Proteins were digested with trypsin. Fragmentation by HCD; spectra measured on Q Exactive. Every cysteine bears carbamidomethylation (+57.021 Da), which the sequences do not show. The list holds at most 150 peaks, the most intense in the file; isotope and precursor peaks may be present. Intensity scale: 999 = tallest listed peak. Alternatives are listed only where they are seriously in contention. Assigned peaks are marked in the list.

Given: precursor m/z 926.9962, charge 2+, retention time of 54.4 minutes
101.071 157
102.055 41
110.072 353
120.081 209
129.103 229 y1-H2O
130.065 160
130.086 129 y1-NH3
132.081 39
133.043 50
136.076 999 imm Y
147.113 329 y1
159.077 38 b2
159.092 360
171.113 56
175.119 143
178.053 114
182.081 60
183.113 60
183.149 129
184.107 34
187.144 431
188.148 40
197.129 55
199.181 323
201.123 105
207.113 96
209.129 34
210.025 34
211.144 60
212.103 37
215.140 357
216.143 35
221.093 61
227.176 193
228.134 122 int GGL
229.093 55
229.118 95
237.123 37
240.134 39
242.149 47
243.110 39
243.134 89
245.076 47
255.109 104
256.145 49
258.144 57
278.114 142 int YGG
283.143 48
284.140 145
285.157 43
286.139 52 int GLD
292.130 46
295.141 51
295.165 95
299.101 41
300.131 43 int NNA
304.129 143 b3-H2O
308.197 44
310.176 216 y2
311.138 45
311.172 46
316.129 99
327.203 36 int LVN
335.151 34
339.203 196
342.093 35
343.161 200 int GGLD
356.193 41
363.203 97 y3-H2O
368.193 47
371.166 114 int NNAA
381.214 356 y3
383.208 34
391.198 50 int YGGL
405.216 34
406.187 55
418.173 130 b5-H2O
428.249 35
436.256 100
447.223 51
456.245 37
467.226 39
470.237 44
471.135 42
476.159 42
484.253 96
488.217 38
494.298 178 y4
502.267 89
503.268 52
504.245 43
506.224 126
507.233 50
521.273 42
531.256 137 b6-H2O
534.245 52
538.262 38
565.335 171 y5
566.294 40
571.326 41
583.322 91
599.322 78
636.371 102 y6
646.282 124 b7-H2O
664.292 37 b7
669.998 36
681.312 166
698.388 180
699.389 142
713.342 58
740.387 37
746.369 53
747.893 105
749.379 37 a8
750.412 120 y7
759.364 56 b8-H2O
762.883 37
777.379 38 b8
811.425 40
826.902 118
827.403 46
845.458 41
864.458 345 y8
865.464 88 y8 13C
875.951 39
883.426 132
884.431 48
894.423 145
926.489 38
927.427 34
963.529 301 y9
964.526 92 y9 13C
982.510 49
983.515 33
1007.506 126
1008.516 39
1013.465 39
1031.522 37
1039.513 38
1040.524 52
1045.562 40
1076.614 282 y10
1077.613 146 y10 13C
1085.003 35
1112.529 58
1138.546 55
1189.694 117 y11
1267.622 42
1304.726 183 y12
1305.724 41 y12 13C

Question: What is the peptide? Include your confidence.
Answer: {"GTYGGLDILVNNAAIAYK": "secure"}

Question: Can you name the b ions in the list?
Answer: b2, b7 and b8.

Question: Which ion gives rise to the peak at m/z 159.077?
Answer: That's b2 at m/z 159.077, in other words the first 2 residues (GT), charge 1+.